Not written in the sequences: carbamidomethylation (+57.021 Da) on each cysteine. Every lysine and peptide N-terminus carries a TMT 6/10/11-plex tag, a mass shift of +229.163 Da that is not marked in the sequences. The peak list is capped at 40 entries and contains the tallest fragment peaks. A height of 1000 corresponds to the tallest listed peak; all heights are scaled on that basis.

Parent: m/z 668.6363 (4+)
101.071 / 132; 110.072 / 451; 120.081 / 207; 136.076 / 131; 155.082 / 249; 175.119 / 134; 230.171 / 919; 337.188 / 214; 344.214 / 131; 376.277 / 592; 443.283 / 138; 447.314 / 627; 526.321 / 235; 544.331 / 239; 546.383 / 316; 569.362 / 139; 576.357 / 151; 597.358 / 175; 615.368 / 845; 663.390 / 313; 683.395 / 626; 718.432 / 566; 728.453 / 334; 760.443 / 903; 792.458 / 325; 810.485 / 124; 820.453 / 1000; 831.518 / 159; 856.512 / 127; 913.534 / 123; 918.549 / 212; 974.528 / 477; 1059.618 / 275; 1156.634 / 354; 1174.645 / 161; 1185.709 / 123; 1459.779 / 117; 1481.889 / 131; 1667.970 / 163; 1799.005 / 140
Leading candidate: NVTAIQGPGGKWMIPSEAK
Assignment confidence: secure
Alternatives: none
Modified residues: only the fixed ones | Calculated mass: 2670.5136 Da | Cleavages seen: 15 of 18 | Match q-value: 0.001 | Taxon: Homo sapiens | Observed mass: 2670.516 Da | Residues the ladder does not order: P8-K11
Peak identities: 101.071 -> Imm-Q; 155.082 -> int GP; 230.171 -> cleaved tag; 344.214 -> b1; 376.277 -> y1; 443.283 -> b2; 447.314 -> y2; 526.321 -> b3-H2O; 544.331 -> b3; 569.362 -> int PGGK; 576.357 -> y3; 597.358 -> b4-H2O; 615.368 -> b4; 663.390 -> y4; 728.453 -> b5; 760.443 -> y5; 856.512 -> b6; 913.534 -> b7; 1481.889 -> b11; 1667.970 -> b12; 1799.005 -> b13

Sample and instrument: The sample was prepared from Homo sapiens. Sample details: strain: iPSC line with NKX2-1 GFP and SFTPC tdTomato reporters; material: iPSC-derived alveolar epithelial type 2 cells; genotype: doxycycline-inducible KRAS G12D in AAVS1; extract: whole proteome; tmt mix: doxycycline vs vehicle. The digestion used trypsin. MS/MS acquired on Q Exactive HF-X. Fragment m/z values are singly charged equivalents where a charge could be assigned, and as recorded otherwise.